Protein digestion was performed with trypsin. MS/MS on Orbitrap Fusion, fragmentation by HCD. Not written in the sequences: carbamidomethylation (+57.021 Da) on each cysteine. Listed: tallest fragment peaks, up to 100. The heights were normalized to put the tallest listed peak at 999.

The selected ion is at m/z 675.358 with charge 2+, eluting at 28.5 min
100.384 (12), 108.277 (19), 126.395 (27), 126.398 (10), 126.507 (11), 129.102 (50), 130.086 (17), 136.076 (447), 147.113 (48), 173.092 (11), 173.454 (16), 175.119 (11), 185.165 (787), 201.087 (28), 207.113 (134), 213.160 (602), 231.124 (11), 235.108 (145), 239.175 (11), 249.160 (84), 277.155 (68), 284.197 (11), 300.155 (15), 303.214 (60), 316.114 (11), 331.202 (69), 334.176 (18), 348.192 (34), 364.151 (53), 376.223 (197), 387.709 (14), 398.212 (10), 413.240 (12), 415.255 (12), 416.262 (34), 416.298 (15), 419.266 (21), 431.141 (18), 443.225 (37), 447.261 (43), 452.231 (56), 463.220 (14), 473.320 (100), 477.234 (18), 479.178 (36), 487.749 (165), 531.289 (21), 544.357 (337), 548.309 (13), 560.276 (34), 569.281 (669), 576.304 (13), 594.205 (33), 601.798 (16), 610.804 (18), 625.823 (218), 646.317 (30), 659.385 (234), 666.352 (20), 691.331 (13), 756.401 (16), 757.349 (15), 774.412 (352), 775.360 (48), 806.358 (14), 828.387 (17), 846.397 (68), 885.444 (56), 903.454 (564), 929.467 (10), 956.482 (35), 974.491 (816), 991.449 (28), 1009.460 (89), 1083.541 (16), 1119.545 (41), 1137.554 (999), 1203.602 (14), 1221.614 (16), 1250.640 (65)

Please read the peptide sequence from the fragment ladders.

The 2+ precursor at m/z 675.358 corresponds to a neutral mass of 1348.701 Da.

From the C-terminus, the y series, with water plus one proton (19.018) as its origin:
y1 147.113: +128.095 = K
y2 303.214: +156.101 = R
y3 416.298: +113.084 = L/I
y4 473.320: +57.022 = G
y5 544.357: +71.037 = A
y6 659.385: +115.028 = D
y7 774.412: +115.027 = D
y8 903.454: +129.042 = E
y9 974.491: +71.037 = A
y10 1137.554: +163.063 = Y
y11 1250.640: +113.086 = L/I
Delta (MH+ - last y): 99.07 = V

The b ladder begins at 1.007 (a proton) and is read from the N-terminus:
b2 213.160: +212.153 = a gap that could be L/I + V
b3 376.223: +163.063 = Y
b4 447.261: +71.038 = A
b5 576.304: +129.043 = E
b6 691.331: +115.027 = D
b7 806.358: +115.027 = D
b(n) 1203.602: +397.244 = residues not identified by this step
Delta (MH+ - H2O - last b): 128.10 = K

The peptide assignment is VLYAEDDAGIRK, for which the calculated mass is 1348.699 Da. The steps do not tell L from I, so the letters chosen there are not shown by the ladders.

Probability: 0.99
Peak identities:
* 147.11 = y(1)
* 303.21 = y(2)
* 416.30 = y(3)
* 473.32 = y(4)
* 544.36 = y(5)
* 659.39 = y(6)
* 774.41 = y(7)
* 387.71 = y(7)^2
* 903.45 = y(8)
* 452.23 = y(8)^2
* 974.49 = y(9)
* 487.75 = y(9)^2
* 1137.55 = y(10)
* 569.28 = y(10)^2
* 1250.64 = y(11)
* 625.82 = y(11)^2
* 213.16 = b(2)
* 376.22 = b(3)
* 447.26 = b(4)
* 576.30 = b(5)
* 691.33 = b(6)
* 806.36 = b(7)
* 1203.60 = b(11)
* 129.10 = y(1)-H2O
* 130.09 = y(1)-NH3
* 756.40 = y(7)-H2O
* 885.44 = y(8)-H2O
* 443.23 = y(8)-H2O^2
* 956.48 = y(9)-H2O
* 1119.55 = y(10)-H2O
* 560.28 = y(10)-H2O^2
* 185.17 = a(2)
* 419.27 = a(4)
* 548.31 = a(5)
* 666.35 = precursor-H2O^2
* 173.09 = AE-CO internal
* 201.09 = AE internal
* 207.11 = YA-CO internal
* 235.11 = YA internal
* 249.16 = LY-CO internal
* 277.16 = LY internal
* 316.11 = AED internal
* 348.19 = LYA internal
* 364.15 = YAE internal
* 431.14 = AEDD internal
* 477.23 = LYAE internal
* 479.18 = YAED internal
* 136.08 = immonium Y